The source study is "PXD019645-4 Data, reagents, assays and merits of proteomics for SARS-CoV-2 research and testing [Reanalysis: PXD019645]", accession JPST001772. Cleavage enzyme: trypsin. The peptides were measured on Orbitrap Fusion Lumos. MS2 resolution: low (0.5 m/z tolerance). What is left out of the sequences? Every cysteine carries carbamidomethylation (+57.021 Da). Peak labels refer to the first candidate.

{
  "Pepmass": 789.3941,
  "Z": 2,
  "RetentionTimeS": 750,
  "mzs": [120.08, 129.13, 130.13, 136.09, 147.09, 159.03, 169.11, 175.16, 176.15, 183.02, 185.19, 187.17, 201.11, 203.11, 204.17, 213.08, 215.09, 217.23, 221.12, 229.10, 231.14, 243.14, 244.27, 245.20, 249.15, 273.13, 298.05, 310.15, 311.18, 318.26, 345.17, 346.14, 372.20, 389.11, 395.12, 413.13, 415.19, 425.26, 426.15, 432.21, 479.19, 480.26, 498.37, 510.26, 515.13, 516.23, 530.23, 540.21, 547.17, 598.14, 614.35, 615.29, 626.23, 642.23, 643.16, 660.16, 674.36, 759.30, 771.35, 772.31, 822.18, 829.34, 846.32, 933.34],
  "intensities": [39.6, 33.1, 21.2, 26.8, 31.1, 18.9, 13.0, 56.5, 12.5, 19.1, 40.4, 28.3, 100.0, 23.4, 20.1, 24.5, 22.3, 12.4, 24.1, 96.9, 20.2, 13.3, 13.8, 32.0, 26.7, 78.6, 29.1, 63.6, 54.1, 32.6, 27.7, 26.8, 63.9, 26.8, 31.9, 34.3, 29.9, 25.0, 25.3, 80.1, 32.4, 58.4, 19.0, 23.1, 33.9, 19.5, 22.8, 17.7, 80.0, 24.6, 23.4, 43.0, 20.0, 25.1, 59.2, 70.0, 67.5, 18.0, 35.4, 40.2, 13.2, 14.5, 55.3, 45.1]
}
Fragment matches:
129.13	y1-H2O
147.09	y1
159.03	W immonium
201.11	a2
229.10	b2
413.13	b4-H2O
432.21	y4
547.17	y5
642.23	y6-H2O
660.16	y6
829.34	y7-NH3
846.32	y7
933.34	y8
Top candidate: VETTLTSWLDNNGK - secure, 99%
Molecular formula: C68H108N18O25
Precursor mass error: +0.2 ppm
Explained intensity: 30%
Cleavages seen: 7 of 13
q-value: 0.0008
Measured neutral mass: 1576.774 Da
Stretches of unproven order: V1-E2, T3-T6, N11-G13